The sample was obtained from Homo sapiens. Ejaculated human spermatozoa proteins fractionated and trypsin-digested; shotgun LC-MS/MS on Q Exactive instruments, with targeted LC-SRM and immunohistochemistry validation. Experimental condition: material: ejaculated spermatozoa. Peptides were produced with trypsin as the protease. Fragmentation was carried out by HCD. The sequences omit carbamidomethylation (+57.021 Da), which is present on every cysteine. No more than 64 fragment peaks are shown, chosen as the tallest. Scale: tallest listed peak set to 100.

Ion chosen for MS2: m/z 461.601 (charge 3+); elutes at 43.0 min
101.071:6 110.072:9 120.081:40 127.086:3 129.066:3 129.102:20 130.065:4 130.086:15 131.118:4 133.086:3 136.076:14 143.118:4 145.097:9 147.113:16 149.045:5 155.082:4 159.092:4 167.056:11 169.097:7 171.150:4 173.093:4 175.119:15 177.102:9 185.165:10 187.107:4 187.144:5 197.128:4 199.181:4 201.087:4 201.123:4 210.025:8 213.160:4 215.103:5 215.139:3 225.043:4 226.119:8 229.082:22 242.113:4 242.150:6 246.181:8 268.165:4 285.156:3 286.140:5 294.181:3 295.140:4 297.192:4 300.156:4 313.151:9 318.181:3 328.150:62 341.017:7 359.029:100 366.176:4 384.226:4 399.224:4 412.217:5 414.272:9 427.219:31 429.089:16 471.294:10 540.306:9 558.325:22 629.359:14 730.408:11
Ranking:
1) (ac)-ADVVLLTASGPAVK, probability 0.99
Modifications: acetylation on the N-terminus
Elemental formula: C62H107N15O20
Matched intensity: 43%
Bonds covered: 11 of 13
Protein match: L-amino-acid oxidase (IL4I1, Q96RQ9)
Species: Homo sapiens
Measured neutral mass: 1381.781 Da
Peaks accounted for:
101.071 6 ?
110.072 9 ?
120.081 40 ?
127.086 3 ?
129.066 3 ?
129.102 20 y1-H2O
130.065 4 ?
130.086 15 y1-NH3
131.118 4 ?
133.086 3 ?
136.076 14 ?
143.118 4 ?
145.097 9 ?
147.113 16 y1
149.045 5 ?
155.082 4 ?
159.092 4 ?
167.056 11 ?
169.097 7 ?
171.150 4 ?
173.093 4 ?
175.119 15 ?
177.102 9 ?
185.165 10 ?
187.107 4 ?
187.144 5 ?
197.128 4 ?
199.181 4 ?
201.087 4 a2
201.123 4 ?
210.025 8 ?
213.160 4 ?
215.103 5 ?
215.139 3 ?
225.043 4 ?
226.119 8 internal GPA
229.082 22 b2
242.113 4 internal SGP
242.150 6 ?
246.181 8 y2
268.165 4 internal PAV
285.156 3 ?
286.140 5 ?
294.181 3 ?
295.140 4 ?
297.192 4 ?
300.156 4 a3
313.151 9 internal ASGP
318.181 3 ?
328.150 62 b3
341.017 7 ?
359.029 100 ?
366.176 4 ?
384.226 4 ?
399.224 4 a4
412.217 5 ?
414.272 9 y4
427.219 31 b4
429.089 16 ?
471.294 10 y5
540.306 9 b5
558.325 22 y6
629.359 14 y7
730.408 11 y8